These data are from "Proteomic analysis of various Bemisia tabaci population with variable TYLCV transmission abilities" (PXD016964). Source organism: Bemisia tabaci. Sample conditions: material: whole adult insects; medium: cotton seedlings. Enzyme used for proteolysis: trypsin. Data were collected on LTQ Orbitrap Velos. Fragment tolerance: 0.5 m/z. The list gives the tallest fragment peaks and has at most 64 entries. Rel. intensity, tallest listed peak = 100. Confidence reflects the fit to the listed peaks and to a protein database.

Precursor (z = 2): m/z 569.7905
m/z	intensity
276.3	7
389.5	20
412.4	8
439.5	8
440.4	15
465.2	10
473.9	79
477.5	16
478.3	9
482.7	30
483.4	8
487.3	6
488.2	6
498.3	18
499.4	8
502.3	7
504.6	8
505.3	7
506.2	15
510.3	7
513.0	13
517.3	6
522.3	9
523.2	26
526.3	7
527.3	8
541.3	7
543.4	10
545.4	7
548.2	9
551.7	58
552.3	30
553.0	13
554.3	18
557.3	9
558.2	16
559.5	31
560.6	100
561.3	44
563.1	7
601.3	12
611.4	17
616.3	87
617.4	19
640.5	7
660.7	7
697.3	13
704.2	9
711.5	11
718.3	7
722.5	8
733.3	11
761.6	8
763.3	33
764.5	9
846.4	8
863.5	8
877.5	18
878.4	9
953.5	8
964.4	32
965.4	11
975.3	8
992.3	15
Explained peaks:
- 276.3: y2
- 502.3: y4
- 559.5: y5
- 616.3: y6
- 763.3: y7
- 877.5: y8
- 964.4: y9
- 482.7: y9^2
- 526.3: y10^2
- 523.2: b5
- 863.5: b9
- 992.3: b10
- 541.3: y5-18
- 505.3: b5-18
- 506.2: b5-17
- 563.1: b6-17
- 733.3: b8-17
- 846.4: b9-17
- 975.3: b10-17
- 560.6: p-18^2
- 617.4: y6 isotope
- 764.5: y7 isotope
- 878.4: y8 isotope
- 965.4: y9 isotope
Interpretation: SSSNFGGILEK, probability 99%
Modifications: none
Calculated monoisotopic mass: 1137.5666 Da
Intensity explained: 47%
Bond coverage: 9 of 10
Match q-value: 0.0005
From protein: Ig-like domain-containing protein (BEMITA_LOCUS3583, A0A9P0EYA0)
Position in protein: 513-523